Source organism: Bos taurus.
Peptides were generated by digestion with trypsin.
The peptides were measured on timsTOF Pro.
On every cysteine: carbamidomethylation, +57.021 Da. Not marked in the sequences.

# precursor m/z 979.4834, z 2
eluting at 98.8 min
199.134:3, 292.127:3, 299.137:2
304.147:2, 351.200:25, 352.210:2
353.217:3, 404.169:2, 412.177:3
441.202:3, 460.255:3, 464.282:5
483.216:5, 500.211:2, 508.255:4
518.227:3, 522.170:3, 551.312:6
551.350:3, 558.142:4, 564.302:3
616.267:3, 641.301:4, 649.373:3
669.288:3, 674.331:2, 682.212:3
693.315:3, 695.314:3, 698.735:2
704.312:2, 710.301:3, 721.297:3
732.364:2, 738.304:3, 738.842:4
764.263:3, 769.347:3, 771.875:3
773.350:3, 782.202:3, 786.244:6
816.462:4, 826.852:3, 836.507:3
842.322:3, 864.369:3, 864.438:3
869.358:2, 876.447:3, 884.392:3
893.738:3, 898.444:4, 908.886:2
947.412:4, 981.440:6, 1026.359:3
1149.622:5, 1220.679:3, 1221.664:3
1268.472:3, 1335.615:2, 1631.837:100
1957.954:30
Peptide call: YYPGEQAWEVALSIFGK
Assignment confidence: strong, 90%
Competing matches: -
Formula: C94H132N20O26
Theoretical neutral mass: 1956.9622 Da
Error: -5.1 ppm
Explained intensity: 54%
Bond coverage: 6 of 16
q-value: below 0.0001
Protein: NLR family pyrin domain containing 14 (NLRP14, A0A3Q1LRH3)
Residues: 66-82
Taxon: Bos taurus
Neutral mass: 1956.952 Da
Residues the ladder does not order: P3-Q6, W8-L12, F15-K17
Peak annotations:
199.134:3 [?], 292.127:3 [?], 299.137:2 [a2]
304.147:2 [?], 351.200:25 [y3], 352.210:2 [?]
353.217:3 [?], 404.169:2 [?], 412.177:3 [internal-PGEQ]
441.202:3 [?], 460.255:3 [?], 464.282:5 [y4]
483.216:5 [internal-PGEQA], 500.211:2 [?], 508.255:4 [?]
518.227:3 [?], 522.170:3 [?], 551.312:6 [y5]
551.350:3 [?], 558.142:4 [?], 564.302:3 [?]
616.267:3 [?], 641.301:4 [?], 649.373:3 [?]
669.288:3 [?], 674.331:2 [?], 682.212:3 [?]
693.315:3 [?], 695.314:3 [?], 698.735:2 [?]
704.312:2 [?], 710.301:3 [?], 721.297:3 [?]
732.364:2 [?], 738.304:3 [b6], 738.842:4 [?]
764.263:3 [?], 769.347:3 [?], 771.875:3 [?]
773.350:3 [?], 782.202:3 [?], 786.244:6 [?]
816.462:4 [?], 826.852:3 [?], 836.507:3 [?]
842.322:3 [?], 864.369:3 [?], 864.438:3 [?]
869.358:2 [?], 876.447:3 [?], 884.392:3 [?]
893.738:3 [?], 898.444:4 [?], 908.886:2 [?]
947.412:4 [?], 981.440:6 [?], 1026.359:3 [?]
1149.622:5 [y10], 1220.679:3 [y11], 1221.664:3 [?]
1268.472:3 [?], 1335.615:2 [?], 1631.837:100 [y15]
1957.954:30 [precursor]